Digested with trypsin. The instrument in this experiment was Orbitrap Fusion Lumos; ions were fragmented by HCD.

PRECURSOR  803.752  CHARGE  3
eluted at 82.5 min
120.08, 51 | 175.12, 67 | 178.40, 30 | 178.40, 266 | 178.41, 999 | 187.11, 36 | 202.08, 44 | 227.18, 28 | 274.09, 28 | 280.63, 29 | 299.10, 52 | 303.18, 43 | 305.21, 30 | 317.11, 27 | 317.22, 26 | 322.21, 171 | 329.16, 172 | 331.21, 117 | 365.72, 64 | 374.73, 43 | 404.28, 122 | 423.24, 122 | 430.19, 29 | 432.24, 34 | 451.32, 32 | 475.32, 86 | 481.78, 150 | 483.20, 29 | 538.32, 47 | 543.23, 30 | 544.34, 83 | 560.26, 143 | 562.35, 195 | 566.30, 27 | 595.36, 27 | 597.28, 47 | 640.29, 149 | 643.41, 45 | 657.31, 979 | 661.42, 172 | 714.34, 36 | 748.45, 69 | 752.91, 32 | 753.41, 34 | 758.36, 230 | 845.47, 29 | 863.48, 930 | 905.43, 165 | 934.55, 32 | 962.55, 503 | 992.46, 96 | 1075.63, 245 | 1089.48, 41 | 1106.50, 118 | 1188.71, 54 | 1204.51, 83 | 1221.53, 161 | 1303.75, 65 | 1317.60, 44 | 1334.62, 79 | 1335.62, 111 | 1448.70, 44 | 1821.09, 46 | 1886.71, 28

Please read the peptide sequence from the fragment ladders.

The precursor has m/z 803.752 and charge 3+, which gives a neutral mass of 2408.234 Da.

The y series is read from the C-terminus and starts from water plus a proton (19.018):
y1 175.12: +156.10 = R
y2 303.18: +128.06 = Q
y4 560.26: +257.08 = tentatively C(+57.02) + P, order unknown
y5 657.31: +97.05 = P
y6 758.36: +101.05 = T
y7 905.43: +147.07 = F
y8 992.46: +87.03 = S
y9 1106.50: +114.04 = N
y10 1221.53: +115.03 = D
y11 1334.62: +113.09 = L/I
Beyond the last y ion, up to the whole peptide (MH+): 1074.62 = a stretch that the mass alone does not identify

b series, N-terminal residue first, counted from a proton (1.007):
b1 404.28: +403.27 = V with the terminal +304.21
b2 475.32: +71.04 = A
b3 562.35: +87.03 = S
b4 661.42: +99.07 = V
b5 748.45: +87.03 = S
b6 863.48: +115.03 = D
b7 962.55: +99.07 = V
b8 1075.63: +113.08 = L/I
b9 1188.71: +113.08 = L/I
b10 1303.75: +115.04 = D

What the steps support is [TMTpro]-VASVSDVLLDNSFTP[257.08]QR; they leave the rest open. L stands for leucine or isoleucine, which have the same mass.

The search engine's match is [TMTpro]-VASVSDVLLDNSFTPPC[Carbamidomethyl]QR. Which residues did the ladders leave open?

PC[Carbamidomethyl] accounts for the 257.08 gap (calc. 257.083).
Calculated mass 2408.233 Da; observed 2408.234 Da.

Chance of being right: 99%
Identified fragments:
m/z 175.12: y1
m/z 303.18: y2
m/z 560.26: y4
m/z 280.63: y4++
m/z 657.31: y5
m/z 329.16: y5++
m/z 758.36: y6
m/z 905.43: y7
m/z 992.46: y8
m/z 1106.50: y9
m/z 1221.53: y10
m/z 1334.62: y11
m/z 404.28: b1
m/z 475.32: b2
m/z 562.35: b3
m/z 661.42: b4
m/z 748.45: b5
m/z 863.48: b6
m/z 962.55: b7
m/z 1075.63: b8
m/z 1188.71: b9
m/z 1303.75: b10
m/z 543.23: y4-NH3
m/z 640.29: y5-NH3
m/z 1089.48: y9-NH3
m/z 1204.51: y10-NH3
m/z 1317.60: y11-NH3
m/z 544.34: b3-H2O
m/z 643.41: b4-H2O
m/z 845.47: b6-H2O
m/z 934.55: a7
m/z 187.11: internal SV
m/z 202.08: internal NS
m/z 227.18: internal LL
m/z 299.10: internal DNS-H2O
m/z 317.11: internal DNS
m/z 430.19: internal LDNS
m/z 483.20: internal PPC[Carbamidomethyl]Q
m/z 120.08: Imm-F
m/z 305.21: whole tag
m/z 1335.62: y11 isotope